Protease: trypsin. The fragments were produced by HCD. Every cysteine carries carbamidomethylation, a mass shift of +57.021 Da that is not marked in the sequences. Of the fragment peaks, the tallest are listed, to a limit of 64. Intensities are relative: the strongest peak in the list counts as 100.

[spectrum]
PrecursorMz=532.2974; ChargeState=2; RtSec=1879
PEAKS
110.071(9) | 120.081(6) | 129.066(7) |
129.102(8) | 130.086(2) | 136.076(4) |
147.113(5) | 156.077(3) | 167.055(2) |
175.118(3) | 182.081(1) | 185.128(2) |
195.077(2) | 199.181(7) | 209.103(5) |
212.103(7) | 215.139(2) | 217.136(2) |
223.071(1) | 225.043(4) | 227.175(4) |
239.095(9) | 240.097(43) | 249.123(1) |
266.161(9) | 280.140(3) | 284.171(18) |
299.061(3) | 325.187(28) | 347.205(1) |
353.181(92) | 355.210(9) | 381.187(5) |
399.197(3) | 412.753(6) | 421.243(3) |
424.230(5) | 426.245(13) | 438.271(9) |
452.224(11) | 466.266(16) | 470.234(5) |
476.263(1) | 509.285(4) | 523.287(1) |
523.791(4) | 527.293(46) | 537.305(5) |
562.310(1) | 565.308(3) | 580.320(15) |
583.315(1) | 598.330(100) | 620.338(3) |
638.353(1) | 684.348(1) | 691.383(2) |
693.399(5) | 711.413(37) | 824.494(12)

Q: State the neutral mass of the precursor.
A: Evaluating 2 × (m/z − 1.00728) gives 1062.580 Da.

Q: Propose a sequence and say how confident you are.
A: [-17.0265]-QQLLATAAHK
ID confidence: 99%

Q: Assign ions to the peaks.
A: 110.071 is H immonium, 129.102 is y1-H2O, 130.086 is y1-NH3, 147.113 is y1, 185.128 is LA internal, 199.181 is LL-CO internal, 209.103 is AH internal, 212.103 is a2, 223.071 is b2-NH3, 227.175 is LL internal, 240.097 is b2, 266.161 is y2-H2O, 280.140 is AAH internal, 284.171 is y2, 325.187 is a3, 347.205 is y7-H2O++, 353.181 is b3, 355.210 is y3, 381.187 is TAAH internal, 412.753 is y8++, 426.245 is y4, 438.271 is a4, 466.266 is b4, 509.285 is y5-H2O, 523.287 is precursor-H2O++, 527.293 is y5, 537.305 is b5, 580.320 is y6-H2O, 598.330 is y6, 620.338 is b6-H2O, 638.353 is b6, 691.383 is b7-H2O, 693.399 is y7-H2O, 711.413 is y7, 824.494 is y8

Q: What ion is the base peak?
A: Peak at m/z 598.330, assigned y6: the last 6 residues (ATAAHK), charge 1+.

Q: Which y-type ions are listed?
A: y1, y2, y3, y4, y5, y6, y7 and y8.

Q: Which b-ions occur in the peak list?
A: b2, b3, b4, b5 and b6.

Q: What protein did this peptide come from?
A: ATP-dependent DNA helicase Q5 (RECQL5, O94762), residues 750 to 759.